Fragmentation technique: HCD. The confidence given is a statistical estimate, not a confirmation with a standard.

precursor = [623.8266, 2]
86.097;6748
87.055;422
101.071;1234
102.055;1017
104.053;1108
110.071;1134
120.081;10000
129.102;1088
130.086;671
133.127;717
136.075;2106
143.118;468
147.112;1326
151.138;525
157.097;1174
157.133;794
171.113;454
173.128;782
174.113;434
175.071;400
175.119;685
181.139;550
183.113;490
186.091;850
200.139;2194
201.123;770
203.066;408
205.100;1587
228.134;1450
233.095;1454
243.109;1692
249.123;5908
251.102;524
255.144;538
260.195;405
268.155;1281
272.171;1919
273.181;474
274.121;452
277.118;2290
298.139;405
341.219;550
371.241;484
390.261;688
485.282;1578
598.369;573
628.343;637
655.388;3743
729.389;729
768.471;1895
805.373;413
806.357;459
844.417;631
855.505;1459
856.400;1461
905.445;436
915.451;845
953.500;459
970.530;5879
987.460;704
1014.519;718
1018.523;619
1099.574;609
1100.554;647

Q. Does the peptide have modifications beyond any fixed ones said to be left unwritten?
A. Yes, the peptide has deamidation on N3.

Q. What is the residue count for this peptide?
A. It contains 11 residues.

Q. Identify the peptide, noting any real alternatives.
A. FEN[Deamidated]SLGINVPR
P(correct): 0.99
Alternative assignments: none close

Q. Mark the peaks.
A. 175.119 y1, 272.171 y2, 371.241 y3, 485.282 y4, 598.369 y5, 655.388 y6, 768.471 y7, 855.505 y8, 970.530 y9, 1099.574 y10, 277.118 b2, 255.144 y2-NH3, 953.500 y9-NH3, 249.123 a2, 143.118 internal LG-CO, 171.113 internal LG, 173.128 internal SL-CO, 175.071 internal N[Deamidated]S-CO, 183.113 internal SL-H2O, 200.139 internal IN-CO, 201.123 internal SL, 203.066 internal N[Deamidated]S, 228.134 internal IN, 86.097 immonium L/I, 87.055 immonium N, 102.055 immonium E, 120.081 immonium F

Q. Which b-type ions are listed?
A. b2.

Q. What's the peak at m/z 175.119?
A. It is y1 at m/z 175.119: the last residue (R), charge 1+.

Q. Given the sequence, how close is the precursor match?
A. Compared with the calculated m/z (623.8250), the error amounts to +2.6 ppm.